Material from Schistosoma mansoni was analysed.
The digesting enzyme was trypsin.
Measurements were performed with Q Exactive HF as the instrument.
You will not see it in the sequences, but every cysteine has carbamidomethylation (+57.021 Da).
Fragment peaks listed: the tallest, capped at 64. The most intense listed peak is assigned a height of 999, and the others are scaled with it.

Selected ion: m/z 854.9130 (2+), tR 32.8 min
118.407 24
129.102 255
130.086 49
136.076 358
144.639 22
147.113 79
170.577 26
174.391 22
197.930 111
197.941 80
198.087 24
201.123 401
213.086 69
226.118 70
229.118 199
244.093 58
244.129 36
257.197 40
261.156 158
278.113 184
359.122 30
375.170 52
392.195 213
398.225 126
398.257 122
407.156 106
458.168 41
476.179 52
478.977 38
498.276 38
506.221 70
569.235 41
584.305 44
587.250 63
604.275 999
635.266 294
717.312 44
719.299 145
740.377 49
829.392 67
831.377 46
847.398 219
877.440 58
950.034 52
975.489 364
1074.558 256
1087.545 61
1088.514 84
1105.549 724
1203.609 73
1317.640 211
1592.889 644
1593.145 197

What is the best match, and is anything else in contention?
DIYNEVKKDPDMNK
Estimated probability: 99%

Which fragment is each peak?
m/z 129.10: y1-18
m/z 130.09: y1-17
m/z 136.08: imm Y
m/z 147.11: y1
m/z 201.12: a2
m/z 213.09: int DP
m/z 229.12: b2
m/z 244.09: int NE
m/z 244.13: y2-17
m/z 257.20: int KK
m/z 261.16: y2
m/z 278.11: int YN
m/z 375.17: y3-17
m/z 392.20: y3
m/z 407.16: int YNE
m/z 458.17: int PDMN
m/z 506.22: b4
m/z 587.25: y5-17
m/z 604.28: y5
m/z 635.27: b5
m/z 717.31: b6-17
m/z 719.30: y6
m/z 829.39: y7-18
m/z 847.40: y7
m/z 975.49: y8
m/z 1074.56: y9
m/z 1087.55: b9-18
m/z 1088.51: b9-17
m/z 1105.55: b9
m/z 1203.61: y10
m/z 1317.64: b11

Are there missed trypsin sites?
After K7 and K8; 2 in total.